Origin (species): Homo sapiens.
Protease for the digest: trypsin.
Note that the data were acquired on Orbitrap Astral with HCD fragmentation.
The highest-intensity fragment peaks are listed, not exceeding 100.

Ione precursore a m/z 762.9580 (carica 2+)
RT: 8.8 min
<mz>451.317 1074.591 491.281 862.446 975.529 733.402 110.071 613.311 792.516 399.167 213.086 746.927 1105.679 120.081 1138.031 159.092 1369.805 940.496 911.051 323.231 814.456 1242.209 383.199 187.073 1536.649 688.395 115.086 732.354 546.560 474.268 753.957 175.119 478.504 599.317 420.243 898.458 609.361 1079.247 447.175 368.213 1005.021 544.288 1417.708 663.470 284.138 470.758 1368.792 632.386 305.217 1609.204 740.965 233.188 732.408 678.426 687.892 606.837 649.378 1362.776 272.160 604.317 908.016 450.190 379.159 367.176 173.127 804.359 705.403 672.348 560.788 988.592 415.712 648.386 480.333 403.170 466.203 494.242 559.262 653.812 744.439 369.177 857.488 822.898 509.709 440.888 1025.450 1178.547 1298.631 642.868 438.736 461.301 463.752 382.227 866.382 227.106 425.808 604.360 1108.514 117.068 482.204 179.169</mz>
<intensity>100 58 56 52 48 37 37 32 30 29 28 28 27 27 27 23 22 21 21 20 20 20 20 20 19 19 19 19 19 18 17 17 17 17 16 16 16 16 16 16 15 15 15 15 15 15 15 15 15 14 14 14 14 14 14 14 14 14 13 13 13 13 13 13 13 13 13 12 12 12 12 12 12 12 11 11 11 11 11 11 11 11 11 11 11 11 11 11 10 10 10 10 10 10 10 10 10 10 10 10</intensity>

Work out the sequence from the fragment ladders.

The precursor, m/z 762.9580 with charge state 2+, has neutral mass 1523.901 Da.

y ladder from the C-terminus, baseline water + proton = 19.018:
y1 451.317: +432.299 = K(+304.21)
y3 663.470: +212.153 = possibly L/I + V
y4 792.516: +129.046 = E
y ion 1105.679: +313.163 = residues not identified by this step
Step from the last y ion to MH+: 419.23 = D with the terminal +304.21

b-ion ladder, read starting at the N-terminus, from a single proton (1.007):
b1 420.243: +419.236 = D with the terminal +304.21
b2 491.281: +71.038 = A
b3 604.360: +113.079 = L/I
b4 733.402: +129.042 = E
b5 862.446: +129.044 = E
b6 975.529: +113.083 = L/I
b7 1074.591: +99.062 = V
Subtracting water and the last b ion from MH+: 432.31 = K(+304.21)

Calculated mass 1523.906 Da; matched peptide (tmtpro)-DAIEELVK(tmtpro). Telling L from I takes more than these masses.

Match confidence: secure, 99%
Ions assigned:
451.317 y1
1074.591 b7
491.281 b2
862.446 b5
975.529 b6
733.402 b4
792.516 y4
1105.679 y7
753.957 prec-H2O^2+
420.243 b1
663.470 y3
705.403 a4
604.360 b3